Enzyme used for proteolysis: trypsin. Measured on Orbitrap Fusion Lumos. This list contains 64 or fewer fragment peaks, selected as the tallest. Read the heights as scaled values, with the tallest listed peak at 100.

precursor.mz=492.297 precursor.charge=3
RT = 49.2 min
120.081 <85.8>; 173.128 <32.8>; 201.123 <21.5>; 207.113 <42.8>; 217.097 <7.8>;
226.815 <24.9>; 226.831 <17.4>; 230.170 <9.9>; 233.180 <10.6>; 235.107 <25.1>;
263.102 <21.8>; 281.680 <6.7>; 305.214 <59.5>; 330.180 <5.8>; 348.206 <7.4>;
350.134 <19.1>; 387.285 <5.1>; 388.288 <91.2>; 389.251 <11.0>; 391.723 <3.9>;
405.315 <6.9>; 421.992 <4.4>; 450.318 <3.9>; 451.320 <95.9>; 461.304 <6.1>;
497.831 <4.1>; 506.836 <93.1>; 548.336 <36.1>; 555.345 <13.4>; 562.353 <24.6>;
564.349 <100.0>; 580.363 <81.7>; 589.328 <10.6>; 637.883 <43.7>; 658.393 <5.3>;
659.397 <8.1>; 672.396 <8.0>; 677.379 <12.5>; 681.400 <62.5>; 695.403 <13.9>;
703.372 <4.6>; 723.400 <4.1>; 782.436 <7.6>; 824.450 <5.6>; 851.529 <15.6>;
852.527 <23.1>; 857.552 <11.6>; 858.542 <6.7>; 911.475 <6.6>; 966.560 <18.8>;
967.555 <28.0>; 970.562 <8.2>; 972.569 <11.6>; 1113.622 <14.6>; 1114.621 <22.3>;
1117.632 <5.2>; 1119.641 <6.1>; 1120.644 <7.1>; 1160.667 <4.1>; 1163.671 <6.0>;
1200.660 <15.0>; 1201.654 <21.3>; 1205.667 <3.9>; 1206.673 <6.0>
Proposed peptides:
1) LSFDK(+304.21)EK(+304.21) (99%)
Modifications: a TMTpro tag on K5 and a TMTpro tag on K7
Molecular formula: C55[13C]14H113N11[15N]4O19
Matched intensity: 66%
Order not shown by the fragments: none
Peak labels: Imm-F 120.081, a2 173.128, b2 201.123, int(SF-CO) 207.113, int(SF-H2O) 217.097, int(SF) 235.107, int(FD) 263.102, y2-H2O(2+) 281.680, intact tag 305.214, b3-H2O 330.180, int(SFD) 350.134, y1 451.320, y3-H2O(2+) 497.831, y3(2+) 506.836, int(DK(+304.21)) 548.336, y4-H2O(2+) 555.345, y2-H2O 562.353, y4(2+) 564.349, y2 580.363, y5(2+) 637.883, y6-H2O(2+) 672.396, int(DK(+304.21)E) 677.379, y6(2+) 681.400, int(FDK(+304.21)) 695.403, int(SFDK(+304.21)) 782.436, int(FDK(+304.21)E) 824.450